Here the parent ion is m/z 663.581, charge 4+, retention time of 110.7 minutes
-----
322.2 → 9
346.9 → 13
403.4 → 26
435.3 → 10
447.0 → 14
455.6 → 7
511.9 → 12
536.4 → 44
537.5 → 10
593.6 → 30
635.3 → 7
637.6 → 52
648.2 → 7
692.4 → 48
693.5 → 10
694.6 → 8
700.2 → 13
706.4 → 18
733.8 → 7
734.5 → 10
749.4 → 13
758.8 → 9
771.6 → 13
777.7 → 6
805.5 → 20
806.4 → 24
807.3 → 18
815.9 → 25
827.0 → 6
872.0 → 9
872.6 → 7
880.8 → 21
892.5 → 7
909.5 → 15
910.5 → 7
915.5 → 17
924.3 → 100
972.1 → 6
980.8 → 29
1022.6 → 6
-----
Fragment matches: 322.2 (y2 +FR); 435.3 (y3 +L); 536.4 (y4 +T); 749.4 (y6 +NV); 909.5 (y7 +C[Carbamidomethyl]); 455.6 (y7^2); 1022.6 (y8 +L); 511.9 (y8^2); 593.6 (y9^2 +Y); 758.8 (y12^2 +QDS); 880.8 (y14^2 +ED); 924.3 (y15^2 +S); 980.8 (y16^2 +L); 692.4 (b4); 346.9 (b4^2); 805.5 (b5 +L); 403.4 (b5^2); 733.8 (b11^2); 806.4 (b12-18^2); 537.5 (y4+i); 693.5 (b4+i); 910.5 (y7+i)
Putative peptide: [TMTpro]-SSNVLSEDQDSYLC[Carbamidomethyl]NVTLFR
How sure: 99%
Molecular formula: C107[13C]7H180N28[15N]2O40S; Monoisotopic mass: 2650.2869 Da; Cleavages seen: 11 of 19; Protein: V-type proton ATPase subunit C 1 (Atp6v1c1, Q9Z1G3); Measured neutral mass: 2650.295 Da

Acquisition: The biological material was derived from Mus musculus. The sample: material: retina; mixed conditions: nine mouse strains at 4, 12 and 18 months, both sexes, plus pooled carrier channel. Cleavage enzyme: trypsin. Fragmentation was carried out by CID, with Orbitrap Eclipse as the instrument. Fragment masses are of low resolution, good to about 0.5 m/z.